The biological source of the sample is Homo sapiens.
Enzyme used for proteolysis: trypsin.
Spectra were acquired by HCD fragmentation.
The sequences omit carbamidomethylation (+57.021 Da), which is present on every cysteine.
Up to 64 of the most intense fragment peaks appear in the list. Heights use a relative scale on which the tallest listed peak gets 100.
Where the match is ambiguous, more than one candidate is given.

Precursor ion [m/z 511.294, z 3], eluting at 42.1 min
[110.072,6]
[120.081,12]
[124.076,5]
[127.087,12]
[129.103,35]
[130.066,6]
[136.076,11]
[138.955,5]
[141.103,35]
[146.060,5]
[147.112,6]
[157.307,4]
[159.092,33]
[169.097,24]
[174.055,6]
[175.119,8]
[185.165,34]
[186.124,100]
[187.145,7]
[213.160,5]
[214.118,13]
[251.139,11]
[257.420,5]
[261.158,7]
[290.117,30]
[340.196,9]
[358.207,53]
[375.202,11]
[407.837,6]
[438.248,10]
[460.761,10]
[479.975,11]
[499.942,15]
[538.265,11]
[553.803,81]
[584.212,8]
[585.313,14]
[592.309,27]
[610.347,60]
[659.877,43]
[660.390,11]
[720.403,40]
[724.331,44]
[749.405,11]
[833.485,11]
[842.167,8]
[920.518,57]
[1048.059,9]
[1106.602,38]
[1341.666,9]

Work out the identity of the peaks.
147.112 is y1, 261.158 is y3, 358.207 is y4, 592.309 is y6, 720.403 is y7, 833.485 is y8, 920.518 is y9, 460.761 is y9^2, 1106.602 is y10, 553.803 is y10^2, 610.347 is y11^2, 659.877 is y12^2, 214.118 is b2, 129.103 is y1-H2O, 340.196 is y4-H2O, 186.124 is a2, 185.165 is int. VI-CO, 213.160 is int. VI, 120.081 is Imm-F, 159.092 is Imm-W

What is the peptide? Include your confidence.
NVVIWSIKSFPGGK
Reliability: high, 99%